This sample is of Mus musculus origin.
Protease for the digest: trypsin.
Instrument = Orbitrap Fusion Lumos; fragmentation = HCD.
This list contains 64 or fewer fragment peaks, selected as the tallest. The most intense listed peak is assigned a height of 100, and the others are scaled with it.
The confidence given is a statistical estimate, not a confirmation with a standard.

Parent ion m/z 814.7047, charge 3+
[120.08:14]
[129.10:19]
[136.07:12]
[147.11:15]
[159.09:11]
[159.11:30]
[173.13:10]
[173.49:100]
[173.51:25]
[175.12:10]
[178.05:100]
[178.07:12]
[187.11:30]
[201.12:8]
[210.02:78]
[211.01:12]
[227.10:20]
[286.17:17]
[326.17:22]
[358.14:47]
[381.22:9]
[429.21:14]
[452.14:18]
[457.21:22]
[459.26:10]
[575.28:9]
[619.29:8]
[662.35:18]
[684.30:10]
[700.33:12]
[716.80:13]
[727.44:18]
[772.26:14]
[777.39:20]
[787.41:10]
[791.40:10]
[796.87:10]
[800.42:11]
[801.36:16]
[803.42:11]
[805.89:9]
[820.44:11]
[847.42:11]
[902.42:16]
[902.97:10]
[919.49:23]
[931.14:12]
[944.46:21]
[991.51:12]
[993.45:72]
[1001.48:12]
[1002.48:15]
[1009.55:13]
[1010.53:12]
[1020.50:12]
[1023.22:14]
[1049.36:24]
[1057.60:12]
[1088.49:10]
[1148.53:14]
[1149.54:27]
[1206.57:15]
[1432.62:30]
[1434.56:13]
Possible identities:
- MPEVPGLQSAPSC(+57.02)WTTLC(+57.02)HDR (confidence 90%)
Modifications: carbamidomethylation on C13 and carbamidomethylation on C18; Chemical formula: C103H160N30O33S3; Theoretical neutral mass: 2441.0926 Da; Explained intensity: 23%; Bond coverage: 8 of 20; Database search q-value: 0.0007; Species: Mus musculus; Order taken from the database: M1-E3, P5-A10, P11-C13, L17-D20
Assignments: y1 at 175.12, y5 at 700.33, y6 at 801.36, y7 at 902.42, y8 at 1088.49, y11 at 1432.62, y11++ at 716.80, y17++ at 993.45, b3 at 358.14, b4 at 457.21, a4 at 429.21, internal-PEV at 326.17, Imm-W at 159.09